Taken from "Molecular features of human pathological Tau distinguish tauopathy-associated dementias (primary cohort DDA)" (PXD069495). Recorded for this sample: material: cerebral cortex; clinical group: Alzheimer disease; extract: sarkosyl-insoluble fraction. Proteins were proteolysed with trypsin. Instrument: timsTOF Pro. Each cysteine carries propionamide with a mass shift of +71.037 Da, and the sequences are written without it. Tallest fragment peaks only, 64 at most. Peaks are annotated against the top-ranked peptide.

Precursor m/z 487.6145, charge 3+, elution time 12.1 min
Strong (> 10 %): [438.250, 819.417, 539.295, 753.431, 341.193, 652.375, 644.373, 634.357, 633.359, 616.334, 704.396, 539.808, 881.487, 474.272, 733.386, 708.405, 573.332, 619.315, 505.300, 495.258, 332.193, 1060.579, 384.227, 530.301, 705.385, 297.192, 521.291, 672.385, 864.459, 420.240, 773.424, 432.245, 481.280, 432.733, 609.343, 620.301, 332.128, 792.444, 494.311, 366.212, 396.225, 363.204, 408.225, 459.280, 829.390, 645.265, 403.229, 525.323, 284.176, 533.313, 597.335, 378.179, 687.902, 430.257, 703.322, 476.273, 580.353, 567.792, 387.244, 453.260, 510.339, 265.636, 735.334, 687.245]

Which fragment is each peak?
297.192 internal-PAK, 341.193 y3, 366.212 b4-H2O, 384.227 b4, 396.225 b8-H2O++, 420.240 y4-H2O, 432.245 y8-H2O++, 432.733 y8-NH3++, 438.250 y4, 453.260 b9-NH3++, 481.280 b5, 521.291 y5-H2O, 530.301 y10-H2O++, 539.295 y5, 580.353 b6, 652.375 y6, 708.405 b7, 753.431 y7, 864.459 y8-NH3, 881.487 y8, 1060.579 y10-NH3

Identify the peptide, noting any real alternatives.
#1 SPAKPVQTITPHGK (prob. 99%)

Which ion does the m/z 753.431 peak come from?
m/z 753.431 is labelled y7, which refers to the last 7 residues (TITPHGK), charge 1+.

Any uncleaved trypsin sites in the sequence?
No site was missed.

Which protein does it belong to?
Syntaxin-binding protein 5 (STXBP5, Q5T5C0), residues 268 to 281.